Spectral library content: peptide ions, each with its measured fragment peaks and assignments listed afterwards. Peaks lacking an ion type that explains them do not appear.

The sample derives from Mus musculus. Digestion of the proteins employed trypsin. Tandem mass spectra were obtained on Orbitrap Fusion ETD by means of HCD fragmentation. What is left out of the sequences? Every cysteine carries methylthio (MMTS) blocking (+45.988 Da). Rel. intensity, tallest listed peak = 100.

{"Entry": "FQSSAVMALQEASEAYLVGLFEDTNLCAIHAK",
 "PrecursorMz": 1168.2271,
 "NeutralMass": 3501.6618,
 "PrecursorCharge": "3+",
 "MZ": [120.08,136.08,228.10,246.11,259.11,276.13,345.18,355.21,363.17,468.29,503.23,521.24,539.33,602.29,620.30,688.33,751.34,822.38,915.45,917.45,935.46,1016.50,1131.53,1260.57,1407.64,1520.72,1577.75,1676.82,1789.90],
 "rel": [68,21,10,12,18,60,13,44,18,13,13,13,14,12,19,28,14,15,14,13,13,32,31,41,58,16,100,36,17],
 "annotation": ["Imm-F","Imm-Y","internal SSA-H2O","internal SSA","b2-NH3","b2","internal SSAV","y3","b3","y4","b5-H2O","b5","y5","b6-H2O","b6","y6","b7","b8","y8","b9-H2O","b9","y9","y10","y11","y12","y13","y14","y15","y16"]}
Posterior probability: 0.99

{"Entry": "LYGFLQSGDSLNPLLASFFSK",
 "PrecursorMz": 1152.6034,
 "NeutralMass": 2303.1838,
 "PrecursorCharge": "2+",
 "MZ": [120.08,129.10,136.08,147.11,249.16,277.16,318.18,334.18,368.16,453.25,481.25,528.28,615.32,686.36,722.39,799.43,1009.57,1123.61,1323.74,1495.79,1582.84],
 "rel": [63,23,28,22,39,28,20,47,25,48,23,32,60,84,20,33,100,39,26,31,54],
 "annotation": ["Imm-F","y1-H2O","Imm-Y","y1","a2","b2","internal GFL","b3","internal YGF","a4","b4","y4","y5","y6","b6","y7","y9","y10","y12","y14","y15"]}
Posterior probability: 0.99

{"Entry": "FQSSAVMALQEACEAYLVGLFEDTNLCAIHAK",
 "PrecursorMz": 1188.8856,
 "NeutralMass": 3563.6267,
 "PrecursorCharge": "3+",
 "MZ": [120.08,136.08,209.10,259.11,276.13,345.18,350.08,355.21,363.17,468.29,521.24,539.33,602.30,620.31,688.33,751.34,822.38,1016.51,1131.53,1260.58,1407.65,1408.65,1577.75,1578.76,1676.82,1677.82,1789.90,1790.89],
 "rel": [99,39,16,27,79,17,20,62,19,15,20,92,18,22,21,14,21,26,24,29,54,54,78,100,26,39,17,21],
 "annotation": ["Imm-F","Imm-Y","internal HA","b2-NH3","b2","internal SSAV","internal EAC","y3","b3","y4","b5","y5","b6-H2O","b6","y6","b7","b8","y9","y10","y11","y12","y12+i","y14","y14+i","y15","y15+i","y16","y16+i"]}
Posterior probability: 0.99

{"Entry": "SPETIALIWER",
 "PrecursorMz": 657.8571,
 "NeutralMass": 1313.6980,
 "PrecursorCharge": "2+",
 "MZ": [157.10,175.12,185.09,397.17,490.24,603.33,716.40,787.44,900.53,1001.58,1130.61],
 "rel": [23,64,28,17,16,16,22,100,44,44,32],
 "annotation": ["a2","y1","b2","b4-H2O","y3","y4","y5","y6","y7","y8","y9"]}
Posterior probability: 0.99